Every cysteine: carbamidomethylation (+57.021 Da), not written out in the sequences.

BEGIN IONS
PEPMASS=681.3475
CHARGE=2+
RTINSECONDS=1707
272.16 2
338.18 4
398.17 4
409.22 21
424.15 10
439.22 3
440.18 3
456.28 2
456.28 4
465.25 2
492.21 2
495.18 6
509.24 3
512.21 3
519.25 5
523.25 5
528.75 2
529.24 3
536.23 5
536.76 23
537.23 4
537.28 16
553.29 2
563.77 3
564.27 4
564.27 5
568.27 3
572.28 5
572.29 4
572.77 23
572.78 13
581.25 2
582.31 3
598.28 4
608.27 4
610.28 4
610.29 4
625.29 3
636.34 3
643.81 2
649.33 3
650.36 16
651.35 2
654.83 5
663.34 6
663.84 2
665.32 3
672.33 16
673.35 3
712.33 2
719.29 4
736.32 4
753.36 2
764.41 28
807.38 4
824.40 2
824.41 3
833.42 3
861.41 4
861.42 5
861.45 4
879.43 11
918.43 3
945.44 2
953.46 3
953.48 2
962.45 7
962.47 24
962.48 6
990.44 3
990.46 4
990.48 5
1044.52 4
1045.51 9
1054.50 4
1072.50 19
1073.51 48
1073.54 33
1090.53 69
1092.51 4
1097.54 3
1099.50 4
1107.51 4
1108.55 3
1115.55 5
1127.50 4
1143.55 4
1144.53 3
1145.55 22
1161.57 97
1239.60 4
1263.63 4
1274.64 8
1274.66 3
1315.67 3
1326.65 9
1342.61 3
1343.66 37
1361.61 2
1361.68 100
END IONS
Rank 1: SLAQTN[Ammonia-loss]NIQAYR
Match probability: 75%
Close rivals: n/a
Neutral mass: 1360.680 Da
Peak labels: 272.16: b3, 338.18: y2, 398.17: int(AQTN[Ammonia-loss]), 409.22: y3, 536.76: y9-H2O^2, 537.28: y4, 572.28: y10-H2O^2, 572.77: y10-NH3^2, 581.25: b6-NH3, 598.28: b6, 650.36: y5, 672.33: p-H2O^2, 712.33: b7, 764.41: y6, 861.42: y7, 945.44: y8-NH3, 953.46: b9, 962.47: y8, 1072.50: y9-H2O, 1073.51: y9-NH3, 1090.53: y9, 1143.55: y10-H2O, 1144.53: y10-NH3, 1161.57: y10, 1274.64: y11, 1361.68: p

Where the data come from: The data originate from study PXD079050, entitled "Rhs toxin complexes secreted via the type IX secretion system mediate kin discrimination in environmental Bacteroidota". Organism: Chryseobacterium nematophagum. Sample details: material: culture supernatant (secreted proteins); genotype: wild type; time: overnight culture; extract: TCA precipitation. Enzyme used for proteolysis: trypsin. Instrument | timsTOF HT.